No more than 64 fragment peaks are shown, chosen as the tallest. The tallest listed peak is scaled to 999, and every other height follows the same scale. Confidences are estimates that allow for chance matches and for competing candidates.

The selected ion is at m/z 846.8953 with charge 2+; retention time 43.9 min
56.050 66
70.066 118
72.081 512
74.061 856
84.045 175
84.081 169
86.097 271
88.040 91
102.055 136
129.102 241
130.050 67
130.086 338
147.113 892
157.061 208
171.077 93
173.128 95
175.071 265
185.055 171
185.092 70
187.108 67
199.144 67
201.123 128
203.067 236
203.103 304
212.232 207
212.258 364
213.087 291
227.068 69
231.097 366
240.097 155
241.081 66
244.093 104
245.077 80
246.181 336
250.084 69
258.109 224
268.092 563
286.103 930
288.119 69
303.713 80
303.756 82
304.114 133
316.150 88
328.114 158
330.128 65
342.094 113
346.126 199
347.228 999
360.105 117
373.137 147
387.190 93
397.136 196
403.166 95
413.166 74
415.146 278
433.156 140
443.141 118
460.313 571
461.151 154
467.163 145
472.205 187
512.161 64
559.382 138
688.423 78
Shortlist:
- DSTEDDVDQEVITVK [99%]
Precursor mass error: +1.4 ppm | Explained intensity: 78% | Backbone bonds with an ion: 9 of 14 | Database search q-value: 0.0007 | Cleavage: one end was not made by the enzyme
Ion assignments:
72.081 imm. V
74.061 imm. T
84.045 imm. E-H2O
84.081 imm. K-NH3
86.097 imm. L/I
88.040 a(1)+
102.055 imm. E
129.102 y(1)-H2O+
130.086 y(1)-NH3+
147.113 y(1)+
173.128 internal TV-CO
175.071 a(2)+
185.055 b(2)-H2O+
201.123 internal TV
203.067 b(2)+
203.103 internal TE-CO
213.087 internal TE-H2O
227.068 internal ED-H2O
231.097 internal TE
240.097 internal QE-H2O
244.093 internal DQ
245.077 internal ED
246.181 y(2)+
258.109 internal QE
286.103 b(3)-H2O+
304.114 b(3)+
328.114 internal TED-H2O
330.128 internal DDV
342.094 internal EDD-H2O
346.126 internal TED
347.228 y(3)+
360.105 internal EDD
373.137 internal DQE
415.146 b(4)-H2O+
433.156 b(4)+
460.313 y(4)+
461.151 internal TEDD
472.205 internal VDQE
559.382 y(5)+
688.423 y(6)+

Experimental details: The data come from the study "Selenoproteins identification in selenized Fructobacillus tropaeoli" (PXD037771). The material is from Fructobacillus tropaeoli. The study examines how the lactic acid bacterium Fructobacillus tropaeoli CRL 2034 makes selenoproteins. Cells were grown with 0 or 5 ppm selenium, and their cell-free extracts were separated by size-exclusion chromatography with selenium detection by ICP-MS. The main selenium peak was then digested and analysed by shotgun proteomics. Conditions of this sample: strain: CRL 2034; material: cell-free extract; medium: MRSf; time: 24 h growth; extract: size-exclusion chromatography selenium peak fraction, trypsin digest. Proteins were digested with trypsin. Measured on Q Exactive HF (HCD).